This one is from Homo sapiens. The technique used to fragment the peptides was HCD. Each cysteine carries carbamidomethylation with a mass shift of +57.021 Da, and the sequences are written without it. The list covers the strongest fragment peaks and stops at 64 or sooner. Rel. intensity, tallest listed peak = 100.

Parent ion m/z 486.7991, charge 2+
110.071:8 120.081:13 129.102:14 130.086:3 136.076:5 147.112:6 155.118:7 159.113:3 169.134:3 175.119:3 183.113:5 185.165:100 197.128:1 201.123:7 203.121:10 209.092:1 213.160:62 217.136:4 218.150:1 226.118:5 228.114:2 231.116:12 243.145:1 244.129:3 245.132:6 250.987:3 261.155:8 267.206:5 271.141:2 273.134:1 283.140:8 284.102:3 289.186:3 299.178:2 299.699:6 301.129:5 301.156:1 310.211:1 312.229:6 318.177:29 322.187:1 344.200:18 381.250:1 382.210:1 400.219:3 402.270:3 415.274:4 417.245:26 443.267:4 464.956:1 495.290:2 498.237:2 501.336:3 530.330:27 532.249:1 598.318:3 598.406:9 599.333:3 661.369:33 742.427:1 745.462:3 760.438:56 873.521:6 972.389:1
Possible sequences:
1. VLVMLVGNK [99%]
Explained intensity: 76% | Backbone bonds with an ion: 8 of 8 | Source protein: Ras-related protein Rab-17 (RAB17, Q9H0T7) | Protein's organism: Homo sapiens | Residues the ladder does not order: none
Matched peaks: y1-H2O (129.102), y1-NH3 (130.086), y1 (147.112), a2 (185.165), int. VM-CO (203.121), b2 (213.160), int. ML-CO (217.136), int. VM (231.116), y2-H2O (243.145), y2-NH3 (244.129), int. ML (245.132), y2 (261.155), int. VGN (271.141), b3 (312.229), y3 (318.177), int. LVM (344.200), y4-NH3 (400.219), a4 (415.274), y4 (417.245), b4 (443.267), y5 (530.330), y6 (661.369), y7 (760.438), y8 (873.521)